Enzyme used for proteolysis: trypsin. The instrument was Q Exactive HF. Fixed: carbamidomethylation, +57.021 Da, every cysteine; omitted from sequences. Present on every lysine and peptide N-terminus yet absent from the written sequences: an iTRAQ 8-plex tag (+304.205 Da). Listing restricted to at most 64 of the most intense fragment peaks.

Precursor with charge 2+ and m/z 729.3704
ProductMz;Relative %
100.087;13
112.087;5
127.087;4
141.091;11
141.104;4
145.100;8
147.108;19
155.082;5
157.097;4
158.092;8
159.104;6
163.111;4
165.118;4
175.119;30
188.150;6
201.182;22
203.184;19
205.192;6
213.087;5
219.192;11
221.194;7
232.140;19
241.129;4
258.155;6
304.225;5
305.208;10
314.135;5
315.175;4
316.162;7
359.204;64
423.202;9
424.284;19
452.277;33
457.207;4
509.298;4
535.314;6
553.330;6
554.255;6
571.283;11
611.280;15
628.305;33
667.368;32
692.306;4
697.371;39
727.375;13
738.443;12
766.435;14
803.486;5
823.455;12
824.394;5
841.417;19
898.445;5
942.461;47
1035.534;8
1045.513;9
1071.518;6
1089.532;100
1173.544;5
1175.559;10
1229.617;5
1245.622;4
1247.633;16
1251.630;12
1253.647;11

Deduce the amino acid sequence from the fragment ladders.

In neutral form, the 2+ precursor at m/z 729.3704 has a mass of 1456.726 Da.

From the C-terminus, the y series, with water plus one proton (19.018) as its origin:
y1 175.119: +156.101 = R
y3 423.202: +248.083 = a gap (could be M(+15.99) + T, in either order)
y? 692.306: +269.104 = a stretch of undetermined residues
Remaining mass between the last y ion and MH+: 765.43 = a stretch of undetermined residues

b series from the N-terminal end, starting value H+ (1.007):
b1 452.277: +451.270 = F with the terminal +304.21
b2 553.330: +101.053 = T
b3 667.368: +114.038 = N
b4 766.435: +99.067 = V
b5 823.455: +57.020 = G
b7 1035.534: +212.079 = a gap (could be D + P, in either order)
The last b ion falls 404.19 short of MH+ minus water, which corresponds to a stretch of undetermined residues

Partial sequence: FTNVG[gap 212.079][gap 248.083]R.

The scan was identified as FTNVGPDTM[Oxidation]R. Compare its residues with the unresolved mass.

PD weighs 212.080, for the gap of 212.079.
TM[Oxidation] weighs 248.083, for the gap of 248.083.
Its calculated mass is 1456.729 Da, and the precursor gives 1456.726.

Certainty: 0.99
Peak assignments:
- imm(R-NH3), 112.087
- y1-NH3, 158.092
- y1, 175.119
- y2-CH4SO, 258.155
- cleaved tag, 305.208
- int. PDT, 314.135
- y3-CH4SO, 359.204
- y3, 423.202
- a1, 424.284
- b1, 452.277
- b2-H2O, 535.314
- b2, 553.330
- y5-CH4SO, 571.283
- y6-CH4SO, 628.305
- b3, 667.368
- y6, 692.306
- precursor-CH4SO 2+, 697.371
- a4, 738.443
- b4, 766.435
- b5, 823.455
- y9-CH4SO, 942.461
- b7, 1035.534